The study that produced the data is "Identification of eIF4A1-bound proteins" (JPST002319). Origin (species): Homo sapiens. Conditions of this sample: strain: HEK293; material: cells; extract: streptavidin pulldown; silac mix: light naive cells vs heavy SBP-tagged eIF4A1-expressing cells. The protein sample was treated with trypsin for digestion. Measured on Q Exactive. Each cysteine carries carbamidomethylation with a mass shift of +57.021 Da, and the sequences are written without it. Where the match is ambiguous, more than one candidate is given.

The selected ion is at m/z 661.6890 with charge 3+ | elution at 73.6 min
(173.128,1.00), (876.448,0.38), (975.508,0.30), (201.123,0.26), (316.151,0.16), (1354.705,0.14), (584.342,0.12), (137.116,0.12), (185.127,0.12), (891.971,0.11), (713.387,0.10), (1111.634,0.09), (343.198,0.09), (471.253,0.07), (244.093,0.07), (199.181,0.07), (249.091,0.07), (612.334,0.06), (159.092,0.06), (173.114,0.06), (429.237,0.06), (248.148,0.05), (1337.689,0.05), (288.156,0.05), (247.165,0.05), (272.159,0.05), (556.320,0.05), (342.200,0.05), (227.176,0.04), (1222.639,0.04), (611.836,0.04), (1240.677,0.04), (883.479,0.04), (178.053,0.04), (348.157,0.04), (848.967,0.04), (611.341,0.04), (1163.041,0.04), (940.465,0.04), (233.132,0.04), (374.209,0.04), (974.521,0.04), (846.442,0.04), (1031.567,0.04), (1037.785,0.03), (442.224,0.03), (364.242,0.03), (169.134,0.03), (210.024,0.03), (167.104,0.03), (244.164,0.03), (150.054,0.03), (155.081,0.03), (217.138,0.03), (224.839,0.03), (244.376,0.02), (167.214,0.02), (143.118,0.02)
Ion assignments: 173.128 [a2], 185.127 [y1], 199.181 [internal LI-CO], 201.123 [b2], 227.176 [internal LI], 244.093 [internal DQ], 272.159 [y2], 288.156 [b3], 316.151 [internal SDL], 342.200 [internal DLI], 343.198 [y3], 364.242 [internal QK(+8)V], 429.237 [internal SDLI], 471.253 [y4], 556.320 [y9(2+)], 584.342 [y5], 611.341 [b6-H2O], 611.836 [y10-NH3(2+)], 612.334 [y10-NH3(2+) 13C], 713.387 [y6], 876.448 [y7], 891.971 [y15(2+)], 975.508 [y8], 1111.634 [y9], 1222.639 [y10-NH3], 1337.689 [y11-NH3], 1354.705 [y11]
Proposed peptide: TVSDLIDQK(+8)VYELQASR(+10) (secure)
Mods: a heavy SILAC label on K9 and a heavy SILAC label on R17 | Chemical formula: C73[13C]12H141N17[15N]6O30 | Monoisotopic mass: 1982.0439 Da | Mass error: +0.6 ppm | Share of listed intensity explained: 75% | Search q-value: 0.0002 | From protein: Eukaryotic translation initiation factor 3 subunit L (EIF3L, Q9Y262) | Order not fixed by the main ion series: T1-V2, D4-I6, D7-Q8